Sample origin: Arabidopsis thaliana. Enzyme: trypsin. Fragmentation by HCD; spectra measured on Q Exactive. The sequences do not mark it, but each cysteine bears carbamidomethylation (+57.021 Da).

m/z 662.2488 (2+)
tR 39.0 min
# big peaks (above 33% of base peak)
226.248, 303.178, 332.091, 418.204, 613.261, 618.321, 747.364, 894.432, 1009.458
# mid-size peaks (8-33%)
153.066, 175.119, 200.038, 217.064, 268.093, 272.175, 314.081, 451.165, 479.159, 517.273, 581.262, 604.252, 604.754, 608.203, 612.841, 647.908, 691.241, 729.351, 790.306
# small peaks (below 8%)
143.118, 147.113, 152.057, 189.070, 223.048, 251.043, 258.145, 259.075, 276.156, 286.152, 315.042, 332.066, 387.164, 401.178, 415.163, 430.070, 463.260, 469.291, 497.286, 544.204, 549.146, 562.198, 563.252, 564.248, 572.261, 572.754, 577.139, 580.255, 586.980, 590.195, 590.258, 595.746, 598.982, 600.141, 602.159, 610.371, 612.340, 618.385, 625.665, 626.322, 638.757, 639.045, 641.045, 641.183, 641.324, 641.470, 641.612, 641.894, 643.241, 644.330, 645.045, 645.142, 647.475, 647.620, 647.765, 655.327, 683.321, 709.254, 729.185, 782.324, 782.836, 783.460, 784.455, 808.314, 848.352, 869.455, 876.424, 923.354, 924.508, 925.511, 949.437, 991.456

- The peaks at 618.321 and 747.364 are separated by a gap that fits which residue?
  The match is glutamate (E): gap 129.043, residue mass 129.043.

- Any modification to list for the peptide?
  Reportable modification: yes; phosphorylation on S1 and oxidation on M2.

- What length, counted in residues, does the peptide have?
  Peptide length = 10 residues.

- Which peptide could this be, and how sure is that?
  S[Phospho]M[Oxidation]DFETVDQR
Posterior probability: 0.99

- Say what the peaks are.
  * 175.12 = y1
* 217.06 = b2-H3PO4
* 251.04 = b2-CH4SO
* 286.15 = y2-NH3
* 303.18 = y2
* 315.04 = b2
* 332.09 = b3-H3PO4
* 401.18 = y3-NH3
* 418.20 = y3
* 430.07 = b3
* 479.16 = b4-H3PO4
* 517.27 = y4
* 577.14 = b4
* 608.20 = b5-H3PO4
* 613.26 = precursor-H3PO4^2
* 618.32 = y5
* 709.25 = b6-H3PO4
* 729.35 = y6-H2O
* 747.36 = y6
* 808.31 = b7-H3PO4
* 876.42 = y7-H2O
* 894.43 = y7
* 923.35 = b8-H3PO4
* 991.46 = y8-H2O
* 1009.46 = y8

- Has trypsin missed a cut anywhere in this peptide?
  The peptide contains none.

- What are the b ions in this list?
  b2, b3 and b4.

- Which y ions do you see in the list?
  y1, y2, y3, y4, y5, y6, y7 and y8.